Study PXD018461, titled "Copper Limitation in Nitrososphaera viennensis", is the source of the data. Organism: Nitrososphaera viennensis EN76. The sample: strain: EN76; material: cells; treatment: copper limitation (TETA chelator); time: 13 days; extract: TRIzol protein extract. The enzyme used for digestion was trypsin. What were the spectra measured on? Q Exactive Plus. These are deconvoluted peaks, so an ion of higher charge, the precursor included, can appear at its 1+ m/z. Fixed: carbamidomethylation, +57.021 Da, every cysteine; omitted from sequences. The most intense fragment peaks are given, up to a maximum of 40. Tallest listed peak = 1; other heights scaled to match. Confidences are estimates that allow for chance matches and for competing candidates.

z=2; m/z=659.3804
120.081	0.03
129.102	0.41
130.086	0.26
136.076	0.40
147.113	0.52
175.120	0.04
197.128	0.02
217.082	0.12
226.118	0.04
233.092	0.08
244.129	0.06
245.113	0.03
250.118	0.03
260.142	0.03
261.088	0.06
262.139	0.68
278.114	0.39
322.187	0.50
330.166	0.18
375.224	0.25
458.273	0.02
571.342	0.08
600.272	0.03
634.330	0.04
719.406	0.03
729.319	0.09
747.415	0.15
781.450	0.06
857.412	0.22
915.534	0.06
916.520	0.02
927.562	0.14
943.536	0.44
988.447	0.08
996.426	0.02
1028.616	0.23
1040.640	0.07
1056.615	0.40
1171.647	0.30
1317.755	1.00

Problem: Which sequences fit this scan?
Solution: YNISRLPVIDK
Reliability: almost certain, 99%

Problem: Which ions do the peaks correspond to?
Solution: y1-H2O = 129.10, y1-NH3 = 130.09, imm. Y = 136.08, y1 = 147.11, int(PV) = 197.13, y2-H2O = 244.13, y2-NH3 = 245.11, a2 = 250.12, b2-NH3 = 261.09, y2 = 262.14, b2 = 278.11, y3 = 375.22, y5 = 571.34, b5 = 634.33, b6 = 747.42, a8 = 915.53, y8 = 927.56, b8 = 943.54, y9 = 1040.64, b9 = 1056.62, b10 = 1171.65, prec = 1317.76